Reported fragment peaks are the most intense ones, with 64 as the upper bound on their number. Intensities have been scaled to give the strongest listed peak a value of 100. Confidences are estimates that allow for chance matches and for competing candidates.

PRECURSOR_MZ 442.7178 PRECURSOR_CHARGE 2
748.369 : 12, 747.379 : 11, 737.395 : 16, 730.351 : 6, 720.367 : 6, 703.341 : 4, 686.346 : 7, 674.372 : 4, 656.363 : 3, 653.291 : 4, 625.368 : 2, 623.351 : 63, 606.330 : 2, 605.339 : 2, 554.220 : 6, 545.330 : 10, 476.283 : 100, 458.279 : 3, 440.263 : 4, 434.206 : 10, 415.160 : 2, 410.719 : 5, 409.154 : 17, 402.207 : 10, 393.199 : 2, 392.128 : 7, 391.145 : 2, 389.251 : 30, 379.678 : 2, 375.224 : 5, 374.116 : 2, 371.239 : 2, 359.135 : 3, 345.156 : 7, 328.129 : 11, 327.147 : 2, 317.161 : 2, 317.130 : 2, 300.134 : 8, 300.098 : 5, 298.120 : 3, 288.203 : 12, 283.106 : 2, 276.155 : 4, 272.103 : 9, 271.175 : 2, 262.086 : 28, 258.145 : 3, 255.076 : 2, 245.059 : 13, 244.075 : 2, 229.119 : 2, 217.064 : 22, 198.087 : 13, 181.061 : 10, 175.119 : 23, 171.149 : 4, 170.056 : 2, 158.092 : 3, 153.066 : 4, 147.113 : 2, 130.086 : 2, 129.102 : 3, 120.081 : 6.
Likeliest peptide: M(ox)NFSTLR - 99%
Theoretical neutral mass: 883.4222 Da | Cleavages seen: 6 of 6 | Protein match: Proteasome maturation protein (POMP, Q9Y244) | Residues: 62-68 | Neutral mass: 883.421 Da
Fragment matches: 120.081 (immonium F), 158.092 (y1-NH3), 175.119 (y1), 198.087 (b2-CH4SO), 244.075 (b2-H2O), 245.059 (b2-NH3), 262.086 (b2), 271.175 (y2-NH3), 288.203 (y2), 345.156 (b3-CH4SO), 371.239 (y3-H2O), 389.251 (y3), 391.145 (b3-H2O), 392.128 (b3-NH3), 409.154 (b3), 410.719 (precursor-CH4SO++), 434.206 (precursor-NH3++), 476.283 (y4), 605.339 (y5-H2O), 606.330 (y5-NH3), 623.351 (y5), 720.367 (y6-NH3), 737.395 (y6)

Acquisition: organism=Homo sapiens. Digestion protease: trypsin. Note that fragmentation was by HCD.